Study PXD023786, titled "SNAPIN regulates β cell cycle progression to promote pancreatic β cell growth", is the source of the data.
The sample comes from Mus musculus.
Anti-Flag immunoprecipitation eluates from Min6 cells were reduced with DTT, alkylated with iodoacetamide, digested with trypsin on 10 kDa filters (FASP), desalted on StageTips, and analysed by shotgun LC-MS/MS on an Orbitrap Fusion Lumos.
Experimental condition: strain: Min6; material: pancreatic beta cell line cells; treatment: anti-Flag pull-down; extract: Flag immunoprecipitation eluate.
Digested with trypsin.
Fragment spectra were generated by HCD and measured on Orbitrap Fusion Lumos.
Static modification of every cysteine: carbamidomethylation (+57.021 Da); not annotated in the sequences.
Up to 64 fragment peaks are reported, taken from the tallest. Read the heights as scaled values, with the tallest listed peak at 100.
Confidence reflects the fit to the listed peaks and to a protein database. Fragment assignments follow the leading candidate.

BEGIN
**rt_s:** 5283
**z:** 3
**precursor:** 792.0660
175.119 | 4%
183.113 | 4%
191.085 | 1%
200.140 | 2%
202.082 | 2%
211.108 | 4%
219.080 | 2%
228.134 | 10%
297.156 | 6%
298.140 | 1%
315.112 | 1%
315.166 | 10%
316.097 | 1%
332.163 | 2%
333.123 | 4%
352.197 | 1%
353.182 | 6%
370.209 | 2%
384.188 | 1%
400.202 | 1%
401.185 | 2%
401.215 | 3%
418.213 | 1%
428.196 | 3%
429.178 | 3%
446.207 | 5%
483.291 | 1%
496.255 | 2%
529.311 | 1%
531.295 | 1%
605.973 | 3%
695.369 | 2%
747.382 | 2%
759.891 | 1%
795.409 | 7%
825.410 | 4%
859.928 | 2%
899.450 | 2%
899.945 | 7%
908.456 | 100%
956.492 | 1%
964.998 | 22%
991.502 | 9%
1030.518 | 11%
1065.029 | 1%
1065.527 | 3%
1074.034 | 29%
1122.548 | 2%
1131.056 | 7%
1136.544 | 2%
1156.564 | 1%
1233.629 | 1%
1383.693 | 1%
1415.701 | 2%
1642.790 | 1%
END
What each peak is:
y1 +R: 175.119
y3 +PE: 401.215
y4 +K: 529.311
y6 +SM: 747.382
y8 +PF: 991.502
y8 2+: 496.255
y10 +LE: 1233.629
y11 2+ +R: 695.369
y12 2+ +E: 759.891
y13 2+ +A: 795.409
y14 2+ +E: 859.928
y15 2+ +P: 908.456
y16 2+ +L: 964.998
y17 2+ +M: 1030.518
y18 2+ +S: 1074.034
y19 2+ +N: 1131.056
b2 +LN: 228.134
b3 +S: 315.166
b4 +M: 446.207
b12: 1383.693
y3-NH3: 384.188
y15-H2O 2+: 899.450
y15-NH3 2+: 899.945
y16-NH3 2+: 956.492
y18-H2O 2+: 1065.029
y18-NH3 2+: 1065.527
y19-NH3 2+: 1122.548
b2-NH3: 211.108
b3-H2O: 297.156
b3-NH3: 298.140
b4-H2O: 428.196
b4-NH3: 429.178
a2: 200.140
a4: 418.213
int SM-CO: 191.085
int NS: 202.082
int SM: 219.080
int NSM-H2O: 315.112
int SML: 332.163
int NSM: 333.123
Candidate: LNSMLPEAERLEPFSMKPER (prob. 0.99)
Mods: none; Calculated mass: 2373.1821 Da; Mass error: -2.5 ppm; Bonds covered: 15 of 19; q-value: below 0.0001; Protein match: BLOC-1-related complex subunit 5 (Borcs5, Q9D920); Residues: 173-192; Protein's organism: Mus musculus; Neutral mass: 2373.176 Da; Order not fixed by the main ion series: L11-E12, P13-F14, S15-M16, P18-E19